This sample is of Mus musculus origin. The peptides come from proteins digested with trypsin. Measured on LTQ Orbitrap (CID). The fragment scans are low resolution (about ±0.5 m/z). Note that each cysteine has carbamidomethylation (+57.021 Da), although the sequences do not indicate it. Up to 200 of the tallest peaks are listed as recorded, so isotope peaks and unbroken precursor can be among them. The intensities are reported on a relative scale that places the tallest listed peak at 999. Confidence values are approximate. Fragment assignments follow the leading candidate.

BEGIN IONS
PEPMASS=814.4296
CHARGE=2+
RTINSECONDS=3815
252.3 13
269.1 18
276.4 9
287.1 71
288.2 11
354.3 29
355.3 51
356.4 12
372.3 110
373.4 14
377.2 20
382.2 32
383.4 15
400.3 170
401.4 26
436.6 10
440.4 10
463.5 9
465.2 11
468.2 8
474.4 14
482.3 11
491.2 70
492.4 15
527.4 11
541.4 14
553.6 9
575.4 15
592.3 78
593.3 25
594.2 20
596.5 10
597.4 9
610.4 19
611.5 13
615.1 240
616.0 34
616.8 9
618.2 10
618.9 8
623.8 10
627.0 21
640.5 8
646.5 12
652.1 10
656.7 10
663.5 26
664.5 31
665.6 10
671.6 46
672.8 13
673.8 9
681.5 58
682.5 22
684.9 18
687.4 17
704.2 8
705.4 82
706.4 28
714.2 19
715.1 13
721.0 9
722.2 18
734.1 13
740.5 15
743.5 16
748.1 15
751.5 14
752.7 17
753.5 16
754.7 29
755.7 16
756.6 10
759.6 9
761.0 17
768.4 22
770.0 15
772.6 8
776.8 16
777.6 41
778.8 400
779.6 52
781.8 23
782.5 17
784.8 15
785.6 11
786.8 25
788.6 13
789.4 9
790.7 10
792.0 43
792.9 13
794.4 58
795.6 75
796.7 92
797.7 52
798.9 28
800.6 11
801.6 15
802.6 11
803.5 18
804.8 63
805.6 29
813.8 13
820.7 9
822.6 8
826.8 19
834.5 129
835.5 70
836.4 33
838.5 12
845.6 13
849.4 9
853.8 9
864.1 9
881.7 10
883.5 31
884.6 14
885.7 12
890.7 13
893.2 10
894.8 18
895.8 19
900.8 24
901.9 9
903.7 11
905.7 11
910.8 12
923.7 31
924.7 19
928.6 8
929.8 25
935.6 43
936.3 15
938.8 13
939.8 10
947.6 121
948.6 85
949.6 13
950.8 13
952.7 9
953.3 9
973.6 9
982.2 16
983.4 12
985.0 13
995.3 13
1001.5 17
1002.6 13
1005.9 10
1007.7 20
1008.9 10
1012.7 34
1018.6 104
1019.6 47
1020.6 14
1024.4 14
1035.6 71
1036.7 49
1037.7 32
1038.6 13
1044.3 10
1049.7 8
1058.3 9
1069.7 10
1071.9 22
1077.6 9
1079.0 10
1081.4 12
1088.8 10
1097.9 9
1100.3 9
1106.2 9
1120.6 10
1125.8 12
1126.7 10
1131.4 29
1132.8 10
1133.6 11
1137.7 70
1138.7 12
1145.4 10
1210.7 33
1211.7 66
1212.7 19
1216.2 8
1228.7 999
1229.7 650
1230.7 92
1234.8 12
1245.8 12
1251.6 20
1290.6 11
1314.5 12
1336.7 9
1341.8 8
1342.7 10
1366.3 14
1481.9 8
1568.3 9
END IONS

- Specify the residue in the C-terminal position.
  That is lysine (K).

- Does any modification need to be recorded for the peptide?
  No reportable modification.

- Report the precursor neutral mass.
  It is 1626.845 Da, since (m/z − 1.00728) × 2 gives that value.

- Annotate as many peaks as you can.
    377.2 y(3) +TEK
  491.2 y(4) +N
  705.4 y(6) +IT
  834.5 y(7) +E
  947.6 y(8) +L
  1018.6 y(9) +A
  1228.7 y(11) +PL
  615.1 y(11)++
  671.6 y(12)++ +I
  287.1 b(3) +GND
  400.3 b(4) +I
  681.5 b(7) +PLA
  794.4 b(8) +L
  923.7 b(9) +E
  1137.7 b(11) +IT
  1251.6 b(12) +N
  1210.7 y(11)-H2O
  1211.7 y(11)-NH3
  382.2 b(4)-H2O
  664.5 b(7)-NH3
  372.3 a(4)
  401.4 b(4) isotope
  492.4 y(4) isotope
  665.6 b(7)-NH3 isotope
  682.5 b(7) isotope
  706.4 y(6) isotope
  835.5 y(7) isotope
  924.7 b(9) isotope
  948.6 y(8) isotope
  1138.7 b(11) isotope
  1212.7 y(11)-NH3 isotope
  1229.7 y(11) isotope

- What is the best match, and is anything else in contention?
  1. GNDIPLALEITNTEK | 0.99